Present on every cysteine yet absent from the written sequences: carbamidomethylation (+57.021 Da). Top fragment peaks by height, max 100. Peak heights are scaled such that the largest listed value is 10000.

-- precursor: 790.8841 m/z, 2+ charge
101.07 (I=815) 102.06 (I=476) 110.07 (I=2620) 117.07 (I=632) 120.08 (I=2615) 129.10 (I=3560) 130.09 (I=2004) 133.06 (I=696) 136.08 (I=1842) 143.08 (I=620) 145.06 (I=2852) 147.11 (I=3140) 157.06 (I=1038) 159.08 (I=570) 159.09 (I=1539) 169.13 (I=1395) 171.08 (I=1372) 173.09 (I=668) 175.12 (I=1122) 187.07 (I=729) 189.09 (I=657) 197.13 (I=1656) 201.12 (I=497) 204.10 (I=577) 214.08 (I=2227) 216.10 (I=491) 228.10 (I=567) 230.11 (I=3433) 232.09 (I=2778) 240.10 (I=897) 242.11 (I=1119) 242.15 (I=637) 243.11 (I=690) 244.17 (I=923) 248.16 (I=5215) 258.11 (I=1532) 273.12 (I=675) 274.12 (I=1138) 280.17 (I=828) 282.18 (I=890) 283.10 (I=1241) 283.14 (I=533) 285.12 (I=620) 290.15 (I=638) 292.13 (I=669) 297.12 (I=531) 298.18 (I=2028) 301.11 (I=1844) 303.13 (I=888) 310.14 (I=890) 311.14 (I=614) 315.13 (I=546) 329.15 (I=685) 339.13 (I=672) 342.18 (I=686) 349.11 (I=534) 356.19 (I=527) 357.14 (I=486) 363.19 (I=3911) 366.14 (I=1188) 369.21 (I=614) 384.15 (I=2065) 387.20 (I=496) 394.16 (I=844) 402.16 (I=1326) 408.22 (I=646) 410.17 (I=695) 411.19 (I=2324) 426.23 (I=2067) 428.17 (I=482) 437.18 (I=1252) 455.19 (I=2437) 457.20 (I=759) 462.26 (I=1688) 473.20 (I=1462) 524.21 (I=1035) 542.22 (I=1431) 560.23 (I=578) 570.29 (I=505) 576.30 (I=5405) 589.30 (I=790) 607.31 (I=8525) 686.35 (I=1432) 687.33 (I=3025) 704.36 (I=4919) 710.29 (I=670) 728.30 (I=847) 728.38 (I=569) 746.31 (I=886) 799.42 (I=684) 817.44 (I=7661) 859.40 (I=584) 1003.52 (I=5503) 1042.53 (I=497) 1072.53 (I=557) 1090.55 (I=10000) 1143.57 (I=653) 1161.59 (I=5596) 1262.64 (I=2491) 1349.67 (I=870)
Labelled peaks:
147.11 → y1 +K
248.16 → y2 +T
363.19 → y3 +D
462.26 → y4 +V
576.30 → y5 +N
704.36 → y6 +Q
817.44 → y7 +I
1003.52 → y8 +W
1090.55 → y9 +S
1161.59 → y10 +A
1262.64 → y11 +T
1349.67 → y12 +S
145.06 → b2 +SG
232.09 → b3 +S
129.10 → y1-H2O
130.09 → y1-NH3
686.35 → y6-H2O
687.33 → y6-NH3
1143.57 → y10-H2O
214.08 → b3-H2O
301.11 → b4-H2O
402.16 → b5-H2O
473.20 → b6-H2O
560.23 → b7-H2O
746.31 → b8-H2O
859.40 → b9-H2O
117.07 → a2
204.10 → a3
159.08 → int(AS)
171.08 → int(ST-H2O)
173.09 → int(TA)
189.09 → int(ST)
242.15 → int(IQ)
243.11 → int(QN)
274.12 → int(SW)
329.15 → int(NVD)
342.18 → int(QNV)
356.19 → int(IQN)
387.20 → int(SWI)
457.20 → int(QNVD)
101.07 → imm. Q
159.09 → imm. W
First choice: SGSSTASWIQNVDTK (0.99)
Mods: none | Molecular formula: C66H105N19O26 | Monoisotopic mass: 1579.7478 Da | Intensity explained: 58% | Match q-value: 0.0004 | Species: Homo sapiens | Precursor neutral mass: 1579.754 Da

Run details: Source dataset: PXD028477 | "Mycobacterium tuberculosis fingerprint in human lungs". Species listed for the study: Homo sapiens and Mycobacterium tuberculosis H37Rv. Proof-of-concept study testing whether pulmonary tuberculosis can be diagnosed from exhaled breath condensate (EBC) by detecting Mycobacterium tuberculosis lipids, lipoarabinomannan and proteins. Label-free proteomics compared individual EBCs from smear-positive adult TB patients and culture- or smear-positive children with healthy adults, healthy children and adults with bacterial pneumonia, and followed some children during anti-TB treatment. Sample details: material: exhaled breath condensate; extract: total protein, trypsin digest. Protein cleavage by trypsin. Measured on Q Exactive HF-X.